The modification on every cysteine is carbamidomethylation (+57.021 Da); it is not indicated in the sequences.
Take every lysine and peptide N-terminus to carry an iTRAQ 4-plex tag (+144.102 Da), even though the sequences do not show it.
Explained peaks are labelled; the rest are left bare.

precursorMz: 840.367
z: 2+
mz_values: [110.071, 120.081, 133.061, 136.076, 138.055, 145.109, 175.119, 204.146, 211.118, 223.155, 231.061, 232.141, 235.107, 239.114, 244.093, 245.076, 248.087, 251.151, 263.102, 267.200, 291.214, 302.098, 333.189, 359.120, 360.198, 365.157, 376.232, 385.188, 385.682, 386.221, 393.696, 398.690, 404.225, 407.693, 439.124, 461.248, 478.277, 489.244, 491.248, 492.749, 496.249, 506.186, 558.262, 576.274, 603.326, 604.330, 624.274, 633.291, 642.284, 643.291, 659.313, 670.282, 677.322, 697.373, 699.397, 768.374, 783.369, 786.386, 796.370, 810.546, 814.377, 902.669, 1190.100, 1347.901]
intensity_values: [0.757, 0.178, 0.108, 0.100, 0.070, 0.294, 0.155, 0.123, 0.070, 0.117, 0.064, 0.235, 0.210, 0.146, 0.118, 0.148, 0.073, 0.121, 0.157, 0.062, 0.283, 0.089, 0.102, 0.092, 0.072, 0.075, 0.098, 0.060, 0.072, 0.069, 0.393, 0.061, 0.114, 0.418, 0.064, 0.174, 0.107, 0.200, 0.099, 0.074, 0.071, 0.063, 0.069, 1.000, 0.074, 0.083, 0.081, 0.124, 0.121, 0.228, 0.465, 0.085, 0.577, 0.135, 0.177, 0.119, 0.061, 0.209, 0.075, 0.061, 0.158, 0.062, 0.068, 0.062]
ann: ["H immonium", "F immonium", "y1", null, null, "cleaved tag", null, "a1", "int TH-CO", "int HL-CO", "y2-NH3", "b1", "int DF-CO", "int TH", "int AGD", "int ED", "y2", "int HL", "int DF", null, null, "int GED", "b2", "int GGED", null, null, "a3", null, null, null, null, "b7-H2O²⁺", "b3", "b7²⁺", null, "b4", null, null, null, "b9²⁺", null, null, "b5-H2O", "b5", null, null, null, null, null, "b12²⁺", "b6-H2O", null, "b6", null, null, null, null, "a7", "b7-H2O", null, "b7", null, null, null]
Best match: STAGDTHLGGEDFDN
Posterior probability: 0.99
Elemental formula: C66[13C]3H102N19[15N]O29 | Calculated mass: 1678.7193 Da | Bond coverage: 11 of 14 | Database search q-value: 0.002 | Precursor neutral mass: 1678.719 Da | Specificity: one end was not made by the enzyme

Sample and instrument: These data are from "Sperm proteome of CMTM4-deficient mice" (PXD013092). Species: Mus musculus. Protease for the digest: trypsin. The instrument used was Q Exactive.